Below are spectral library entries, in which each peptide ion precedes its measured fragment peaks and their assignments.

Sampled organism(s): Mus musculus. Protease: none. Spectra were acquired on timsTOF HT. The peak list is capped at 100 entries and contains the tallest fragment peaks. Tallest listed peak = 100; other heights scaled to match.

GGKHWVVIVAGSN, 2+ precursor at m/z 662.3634
213.169 39%
259.105 19% "y3-H2O"
277.116 24% "y3"
330.143 17% "y4-H2O"
349.153 22%
358.141 20%
389.203 36%
404.238 19%
405.159 16%
406.672 23%
420.237 27%
425.264 21%
428.242 21%
429.536 16%
435.751 21%
439.261 37% "b8++"
466.279 31%
468.270 21%
469.993 39%
472.150 29%
474.778 28%
475.276 36%
475.302 28%
484.029 16%
485.238 20%
488.791 23% "b9++"
490.296 39%
496.278 32%
500.222 40%
502.009 15%
502.261 21%
524.836 39%
525.817 23%
539.798 30%
546.795 21%
546.802 17%
549.267 17% "b5-NH3"
552.819 62% "b11++"
554.165 28%
560.311 15% "y6"
570.812 49%
573.866 33%
578.516 27%
580.311 15%
581.834 29%
592.220 21%
592.985 25%
596.837 21% "y11-NH3++"
596.849 25%
603.075 41%
615.522 47%
622.348 23%
630.320 44%
630.357 30%
643.329 15%
644.359 24%
651.758 44%
653.364 100% "parent-H2O++"
654.353 22%
655.862 32%
659.369 47% "y7"
659.379 20%
664.345 32%
665.003 33%
672.857 23%
684.378 20%
710.422 40%
715.851 72%
716.392 39%
720.435 21%
738.386 43%
750.434 29%
750.563 56%
755.685 36%
756.954 20%
763.194 20%
765.424 25%
778.448 20%
786.324 21%
795.042 16%
805.476 19%
850.515 20%
856.803 28%
870.432 24%
877.505 69% "b8"
919.487 19%
932.471 26%
976.539 29%
976.548 22%
976.575 36% "b9"
977.554 32%
977.580 55%
1003.891 30%
1047.614 15% "b10"
1048.613 16% "b10 13C"
1048.624 41%
1050.603 24%
1104.581 25%
1174.637 21% "b12-NH3"
1199.139 22%
Confidence: 99%